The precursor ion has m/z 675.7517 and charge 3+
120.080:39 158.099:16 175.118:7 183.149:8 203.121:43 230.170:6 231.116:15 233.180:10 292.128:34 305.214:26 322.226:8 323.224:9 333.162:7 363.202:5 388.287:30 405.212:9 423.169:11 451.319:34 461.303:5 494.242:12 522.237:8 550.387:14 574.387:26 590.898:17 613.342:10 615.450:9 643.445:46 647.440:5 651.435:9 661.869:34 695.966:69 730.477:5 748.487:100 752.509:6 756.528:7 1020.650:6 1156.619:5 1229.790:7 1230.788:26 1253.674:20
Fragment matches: 120.080 (imm F), 203.121 (a2), 231.116 (b2), 292.128 (internal SGF), 305.214 (tag ion), 405.212 (internal SGFI), 451.319 (y1), 494.242 (a5), 522.237 (b5), 550.387 (y2), 590.898 (y5++), 643.445 (internal PLK[+304.2071]), 647.440 (y6++), 651.435 (y3), 695.966 (y7++), 730.477 (y4-H2O), 748.487 (y4), 752.509 (y8++), 756.528 (internal IPLK[+304.2071])
Best match: MVSGFIPLK[+304.2071]PTVK[+304.2071] (prob. 0.99)
Modified residues: a TMTpro tag on K9 and a TMTpro tag on K13 | Molecular formula: C83[13C]14H163N17[15N]4O22S | Calculated monoisotopic mass: 2024.2353 Da | Mass error: -1.0 ppm | Matched intensity: 65% | Bond coverage: 9 of 12 | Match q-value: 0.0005 | Observed mass: 2024.233 Da | Residues whose order the peaks leave open: M1-V2, S3-F5

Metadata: The biological material was derived from Homo sapiens. The proteins had been digested by trypsin. Fragmentation by HCD; spectra measured on Orbitrap Exploris 480.